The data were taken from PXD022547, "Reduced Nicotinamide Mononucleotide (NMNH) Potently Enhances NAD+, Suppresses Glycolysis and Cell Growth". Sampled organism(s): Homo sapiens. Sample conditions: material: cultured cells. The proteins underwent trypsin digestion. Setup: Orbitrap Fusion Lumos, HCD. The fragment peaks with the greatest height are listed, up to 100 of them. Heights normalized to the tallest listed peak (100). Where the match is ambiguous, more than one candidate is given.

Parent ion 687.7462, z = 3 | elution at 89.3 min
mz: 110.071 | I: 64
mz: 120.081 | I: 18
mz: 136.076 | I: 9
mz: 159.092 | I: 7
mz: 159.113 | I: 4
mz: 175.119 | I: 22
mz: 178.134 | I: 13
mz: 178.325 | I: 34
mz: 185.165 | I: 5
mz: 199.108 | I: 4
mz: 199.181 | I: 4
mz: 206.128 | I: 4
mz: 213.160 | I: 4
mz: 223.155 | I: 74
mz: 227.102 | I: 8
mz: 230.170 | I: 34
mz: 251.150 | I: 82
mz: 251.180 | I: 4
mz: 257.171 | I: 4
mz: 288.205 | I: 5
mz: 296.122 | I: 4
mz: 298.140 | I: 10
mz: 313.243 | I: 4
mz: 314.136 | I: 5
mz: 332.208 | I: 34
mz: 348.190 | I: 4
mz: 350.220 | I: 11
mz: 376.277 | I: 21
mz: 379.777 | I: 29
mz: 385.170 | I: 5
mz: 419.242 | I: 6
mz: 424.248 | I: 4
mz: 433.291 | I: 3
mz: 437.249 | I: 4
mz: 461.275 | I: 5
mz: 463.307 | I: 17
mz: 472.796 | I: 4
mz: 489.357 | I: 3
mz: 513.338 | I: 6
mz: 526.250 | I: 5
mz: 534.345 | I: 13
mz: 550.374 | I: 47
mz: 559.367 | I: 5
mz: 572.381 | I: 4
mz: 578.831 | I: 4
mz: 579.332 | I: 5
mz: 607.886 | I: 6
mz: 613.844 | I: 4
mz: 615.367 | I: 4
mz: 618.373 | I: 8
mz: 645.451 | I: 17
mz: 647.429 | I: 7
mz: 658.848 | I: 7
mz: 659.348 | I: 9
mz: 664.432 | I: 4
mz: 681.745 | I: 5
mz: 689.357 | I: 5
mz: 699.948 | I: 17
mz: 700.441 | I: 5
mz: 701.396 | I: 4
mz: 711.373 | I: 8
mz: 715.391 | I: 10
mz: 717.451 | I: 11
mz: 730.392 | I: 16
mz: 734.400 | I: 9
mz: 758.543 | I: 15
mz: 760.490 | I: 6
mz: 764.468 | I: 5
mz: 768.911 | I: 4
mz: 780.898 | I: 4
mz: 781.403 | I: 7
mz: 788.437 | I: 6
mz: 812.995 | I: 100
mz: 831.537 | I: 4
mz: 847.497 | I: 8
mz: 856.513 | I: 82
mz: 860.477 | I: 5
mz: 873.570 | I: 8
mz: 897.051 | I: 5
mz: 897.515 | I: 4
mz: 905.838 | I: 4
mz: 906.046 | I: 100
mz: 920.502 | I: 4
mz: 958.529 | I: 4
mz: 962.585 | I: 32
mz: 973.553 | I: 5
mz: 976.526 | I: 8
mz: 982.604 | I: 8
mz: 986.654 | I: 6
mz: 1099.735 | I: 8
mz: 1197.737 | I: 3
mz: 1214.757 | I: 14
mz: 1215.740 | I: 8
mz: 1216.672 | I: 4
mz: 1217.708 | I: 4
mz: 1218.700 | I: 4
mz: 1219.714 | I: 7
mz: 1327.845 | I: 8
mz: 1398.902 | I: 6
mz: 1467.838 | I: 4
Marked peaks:
110.071,imm. H
175.119,y1+
185.165,int LV-CO
199.108,int PE-CO
213.160,int LV
223.155,a2+
227.102,int PE
230.170,tag ion
251.150,b2+
288.205,y2+
296.122,int SPE-H2O
298.140,int PEA
314.136,int SPE
332.208,b3-H2O+
350.220,b3+
379.777,y4++
385.170,int SPEA
419.242,b4-H2O+
437.249,b4+
526.250,int PEALD
550.374,y7++
607.886,y8++
664.432,y9++
681.745,precursor-H2O+++
699.948,y10++
758.543,y4+
764.468,y11++
812.995,y12++
847.497,y13-H2O++
856.513,y13++
873.570,y5+
897.051,y14-H2O++
906.046,y14++
962.585,y15++
986.654,y6+
1099.735,y7+
1197.737,y8-NH3+
1214.757,y8+
1327.845,y9+
1398.902,y10+
Shortlist:
1) HLVSPEALDLLDK(tmt)LLR (high)
Formula: C91[13C]4H162N23[15N]O26; Cleavages seen: 14 of 15; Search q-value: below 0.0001; Taxon: Homo sapiens; Observed mass: 2060.217 Da